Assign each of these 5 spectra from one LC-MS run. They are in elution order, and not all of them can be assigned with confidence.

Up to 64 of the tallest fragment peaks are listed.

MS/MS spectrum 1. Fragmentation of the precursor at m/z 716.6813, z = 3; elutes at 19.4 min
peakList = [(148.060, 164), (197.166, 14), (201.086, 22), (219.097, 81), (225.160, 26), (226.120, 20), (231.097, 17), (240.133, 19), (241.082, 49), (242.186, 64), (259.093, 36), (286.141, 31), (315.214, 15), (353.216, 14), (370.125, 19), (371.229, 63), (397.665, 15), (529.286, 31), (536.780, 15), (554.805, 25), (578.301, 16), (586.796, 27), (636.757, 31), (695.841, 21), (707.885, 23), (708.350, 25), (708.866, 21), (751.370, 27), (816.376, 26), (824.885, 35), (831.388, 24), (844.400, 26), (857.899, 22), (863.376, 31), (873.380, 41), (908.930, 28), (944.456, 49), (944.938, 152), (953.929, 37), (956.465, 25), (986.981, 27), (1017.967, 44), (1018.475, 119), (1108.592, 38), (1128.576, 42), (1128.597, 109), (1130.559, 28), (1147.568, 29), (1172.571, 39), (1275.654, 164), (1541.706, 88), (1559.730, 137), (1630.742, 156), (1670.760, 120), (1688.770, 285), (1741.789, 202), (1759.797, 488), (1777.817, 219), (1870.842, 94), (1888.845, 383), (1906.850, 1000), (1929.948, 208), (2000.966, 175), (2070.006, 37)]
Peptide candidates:
1. LKEEEEDKKRKEEEEAE, probability 99%
Formula: C88H146N24O38 | Precursor mass error: -0.4 ppm | Share of listed intensity explained: 67% | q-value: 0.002 | Precursor neutral mass: 2147.022 Da
Explained peaks:
148.060  y1
201.086  y2-H2O
219.097  y2
225.160  b2-NH3
231.097  internal-EE-CO
241.082  internal-EE-H2O
242.186  b2
259.093  internal-EE
353.216  b3-H2O
371.229  b3
695.841  y11 2+
751.370  y12-H2O 2+
816.376  y13-NH3 2+
824.885  y13 2+
863.376  y7
873.380  b7
944.938  y15-H2O 2+
953.929  y15 2+
956.465  b15-H2O 2+
1017.967  y16 2+
1147.568  y9
1275.654  y10
1630.742  y13-H2O
1759.797  y14-H2O
1777.817  y14
1888.845  y15-H2O
1906.850  y15
1929.948  b15
2000.966  b16

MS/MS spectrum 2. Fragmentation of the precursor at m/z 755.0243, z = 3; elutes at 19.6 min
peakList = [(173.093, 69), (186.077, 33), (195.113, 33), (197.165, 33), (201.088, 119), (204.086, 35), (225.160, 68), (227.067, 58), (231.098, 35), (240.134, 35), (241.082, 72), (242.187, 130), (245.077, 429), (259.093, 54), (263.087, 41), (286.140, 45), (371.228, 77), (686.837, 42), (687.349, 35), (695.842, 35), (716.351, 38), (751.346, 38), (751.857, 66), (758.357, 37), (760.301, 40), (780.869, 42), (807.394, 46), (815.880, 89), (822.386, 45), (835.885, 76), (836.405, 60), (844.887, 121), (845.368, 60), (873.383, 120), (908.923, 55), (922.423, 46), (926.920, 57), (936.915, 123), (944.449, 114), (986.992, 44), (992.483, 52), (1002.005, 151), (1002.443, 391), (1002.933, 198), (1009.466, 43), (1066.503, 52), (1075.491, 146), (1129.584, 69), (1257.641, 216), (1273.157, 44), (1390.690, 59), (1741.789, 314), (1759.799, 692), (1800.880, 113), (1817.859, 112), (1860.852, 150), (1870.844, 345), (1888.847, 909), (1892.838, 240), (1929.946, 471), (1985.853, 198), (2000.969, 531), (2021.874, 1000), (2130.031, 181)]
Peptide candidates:
1. LKEEEEDKKRKEEEEAED, probability 99%
Formula: C92H151N25O41 | Precursor mass error: +0.5 ppm | Share of listed intensity explained: 51% | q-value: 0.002 | Precursor neutral mass: 2262.051 Da
Explained peaks:
173.093  internal-EA-CO
201.088  internal-EA
225.160  b2-NH3
231.098  internal-EE-CO
241.082  internal-EE-H2O
242.187  b2
245.077  y2-H2O
259.093  internal-EE
263.087  y2
371.228  b3
686.837  y11-H2O 2+
695.842  y11 2+
758.357  b6
873.383  b7
992.483  b16-NH3 2+
1002.443  y16-H2O 2+
1002.933  y16-NH3 2+
1066.503  y17-H2O 2+
1075.491  y17 2+
1129.584  b9
1390.690  y11
1800.880  b14
1892.838  y15
1929.946  b15
2000.969  b16
2021.874  y16
2130.031  b17

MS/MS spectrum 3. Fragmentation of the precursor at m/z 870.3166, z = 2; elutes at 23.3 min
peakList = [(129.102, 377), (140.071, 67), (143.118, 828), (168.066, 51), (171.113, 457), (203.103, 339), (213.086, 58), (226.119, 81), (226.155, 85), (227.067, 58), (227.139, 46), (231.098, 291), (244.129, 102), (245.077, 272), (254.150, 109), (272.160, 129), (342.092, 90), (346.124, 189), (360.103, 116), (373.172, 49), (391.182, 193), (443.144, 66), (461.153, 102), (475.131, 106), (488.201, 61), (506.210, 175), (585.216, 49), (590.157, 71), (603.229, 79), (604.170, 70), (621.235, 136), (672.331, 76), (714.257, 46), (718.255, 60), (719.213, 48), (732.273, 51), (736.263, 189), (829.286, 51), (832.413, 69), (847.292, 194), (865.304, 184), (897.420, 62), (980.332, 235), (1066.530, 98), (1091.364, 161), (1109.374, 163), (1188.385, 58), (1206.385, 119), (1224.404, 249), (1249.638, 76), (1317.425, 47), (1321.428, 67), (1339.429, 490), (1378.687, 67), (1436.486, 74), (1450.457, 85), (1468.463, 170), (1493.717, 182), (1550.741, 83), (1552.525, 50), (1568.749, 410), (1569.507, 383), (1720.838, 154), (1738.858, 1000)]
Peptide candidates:
1. AVTEDDEDEDDDKED, probability 99%
Formula: C66H98N16O39 | Precursor mass error: +0.5 ppm | Share of listed intensity explained: 64% | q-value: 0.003 | Precursor neutral mass: 1738.619 Da
Explained peaks:
143.118  a2
171.113  b2
203.103  internal-TE-CO
213.086  internal-TE-H2O
231.098  internal-TE
244.129  internal-DK
245.077  y2-H2O
254.150  b3-H2O
272.160  b3
342.092  internal-EDD-H2O
346.124  internal-TED
360.103  internal-EDD
373.172  y3-H2O
391.182  y3
461.153  internal-TEDD
475.131  internal-DDED
488.201  y4-H2O
506.210  y4
603.229  y5-H2O
621.235  y5
718.255  y6-H2O
736.263  y6
847.292  y7-H2O
865.304  y7
980.332  y8
1091.364  y9-H2O
1109.374  y9
1206.385  y10-H2O
1224.404  y10
1321.428  y11-H2O
1339.429  y11
1450.457  y12-H2O
1468.463  y12
1569.507  y13

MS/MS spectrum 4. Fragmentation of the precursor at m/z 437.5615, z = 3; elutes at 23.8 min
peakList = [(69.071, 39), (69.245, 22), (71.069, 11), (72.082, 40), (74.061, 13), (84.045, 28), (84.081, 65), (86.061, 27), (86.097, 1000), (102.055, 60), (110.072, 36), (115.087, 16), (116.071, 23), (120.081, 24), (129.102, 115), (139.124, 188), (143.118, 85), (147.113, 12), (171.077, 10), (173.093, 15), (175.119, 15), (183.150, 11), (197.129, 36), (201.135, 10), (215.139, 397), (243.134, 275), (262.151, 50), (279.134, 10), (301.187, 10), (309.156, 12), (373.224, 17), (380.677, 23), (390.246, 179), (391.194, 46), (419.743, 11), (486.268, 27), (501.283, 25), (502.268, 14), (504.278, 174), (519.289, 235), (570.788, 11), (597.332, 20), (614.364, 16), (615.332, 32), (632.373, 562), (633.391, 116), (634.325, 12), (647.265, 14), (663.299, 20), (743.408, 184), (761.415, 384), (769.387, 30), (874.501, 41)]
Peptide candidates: none found
Precursor neutral mass: 1309.663 Da

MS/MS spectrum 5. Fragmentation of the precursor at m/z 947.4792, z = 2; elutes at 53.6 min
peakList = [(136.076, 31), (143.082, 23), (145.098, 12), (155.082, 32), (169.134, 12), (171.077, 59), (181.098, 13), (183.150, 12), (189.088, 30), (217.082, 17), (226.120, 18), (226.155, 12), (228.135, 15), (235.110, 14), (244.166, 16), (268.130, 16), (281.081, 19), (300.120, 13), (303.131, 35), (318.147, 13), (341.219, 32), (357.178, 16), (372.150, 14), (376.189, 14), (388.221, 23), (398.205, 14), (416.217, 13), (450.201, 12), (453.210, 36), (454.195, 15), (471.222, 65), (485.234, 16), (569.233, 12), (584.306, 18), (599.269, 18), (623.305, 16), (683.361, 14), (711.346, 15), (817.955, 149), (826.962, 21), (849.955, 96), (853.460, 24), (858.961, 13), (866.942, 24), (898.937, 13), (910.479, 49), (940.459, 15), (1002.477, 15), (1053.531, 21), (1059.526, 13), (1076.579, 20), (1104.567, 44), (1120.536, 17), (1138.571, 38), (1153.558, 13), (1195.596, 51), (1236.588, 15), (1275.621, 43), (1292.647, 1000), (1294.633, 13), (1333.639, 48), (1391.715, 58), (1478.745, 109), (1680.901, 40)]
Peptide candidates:
1. STGGISVPGPMGPSGPRGLP(ox)G, probability 60%
2. STGGISVPGPM(ox)GPSGPRGLPG, probability 15%
3. STGGISVPGPMGPSGP(ox)RGLPG, probability 5%
4. STGGISVPGPMGP(ox)SGPRGLPG, probability 5%
Precursor neutral mass: 1892.944 Da
Explained peaks for the leading candidate:
155.082  internal-PG
171.077  b2-H2O
189.088  b2
228.135  internal-GGI
303.131  b4
388.221  a5
398.205  b5-H2O
416.217  b5
485.234  b6-H2O
584.306  b7-H2O
853.460  y9
910.479  y10
1138.571  b13
1195.596  y13
1275.621  y14-NH3
1292.647  y14
1391.715  y15
1478.745  y16

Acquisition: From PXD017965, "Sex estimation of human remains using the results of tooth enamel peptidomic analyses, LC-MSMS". This sample is of Homo sapiens origin. The study tests whether LC-MS/MS peptidomics of tooth enamel can estimate the sex of human remains by detecting X- and Y-chromosome amelogenin peptides. Teeth from 23 individuals of different archaeological age, preservation state and tooth generation (deciduous and permanent) were acid-etched and analysed. Two teeth were etched three times in succession; the others were etched once. Enamel etched with 1.5 M HCl (three 4-min or one 10-min incubation), dried, desalted on SDB-XC StageTips; nanoLC on 50 cm C18 column, Q Exactive Plus, data-dependent HCD MS/MS. Recorded for this sample: material: tooth enamel (archaeological remains). The analysis was done without digesting the sample with a protease.